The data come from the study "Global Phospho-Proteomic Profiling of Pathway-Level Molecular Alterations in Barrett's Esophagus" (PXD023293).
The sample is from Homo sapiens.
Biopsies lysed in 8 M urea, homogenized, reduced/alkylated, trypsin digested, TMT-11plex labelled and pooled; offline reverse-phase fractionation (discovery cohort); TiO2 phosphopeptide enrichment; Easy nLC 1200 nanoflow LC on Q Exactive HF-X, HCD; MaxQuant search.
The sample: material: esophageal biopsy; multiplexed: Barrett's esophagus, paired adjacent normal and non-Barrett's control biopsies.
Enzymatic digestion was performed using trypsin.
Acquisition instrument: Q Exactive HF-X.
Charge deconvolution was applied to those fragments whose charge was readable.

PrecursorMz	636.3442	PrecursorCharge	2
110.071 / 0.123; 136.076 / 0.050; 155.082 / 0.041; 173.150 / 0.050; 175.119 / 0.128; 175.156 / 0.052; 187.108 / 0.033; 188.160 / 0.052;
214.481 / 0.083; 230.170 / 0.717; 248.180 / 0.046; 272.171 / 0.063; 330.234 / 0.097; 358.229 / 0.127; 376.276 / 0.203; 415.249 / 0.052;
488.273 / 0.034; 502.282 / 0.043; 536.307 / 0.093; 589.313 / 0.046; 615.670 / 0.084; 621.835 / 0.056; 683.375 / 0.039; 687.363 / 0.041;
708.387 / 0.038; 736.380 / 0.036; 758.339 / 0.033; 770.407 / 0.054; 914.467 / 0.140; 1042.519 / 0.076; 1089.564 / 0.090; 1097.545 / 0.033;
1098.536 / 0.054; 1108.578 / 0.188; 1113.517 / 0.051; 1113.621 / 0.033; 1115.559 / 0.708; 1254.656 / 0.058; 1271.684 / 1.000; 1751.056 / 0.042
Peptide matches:
#1 [TMT6plex]-QGSSFC[Carbamidomethyl]K[TMT6plex]: confident
Formula: C49[13C]8H92N12[15N]2O16S
Monoisotopic mass: 1270.6746 Da
Matched intensity: 54%
Backbone bonds with an ion: 6 of 6
Protein's organism: Homo sapiens
Neutral mass: 1270.674 Da
Ion assignments: precursor = 1271.684, intact tag = 230.170, y1 = 376.276, y6 = 914.467, b1 = 358.229, a1 = 330.234, y2 = 536.307, y4 = 770.407, b2 = 415.249, b4 = 589.313, b3 = 502.282, y3 = 683.375, a5 = 708.387, b5 = 736.380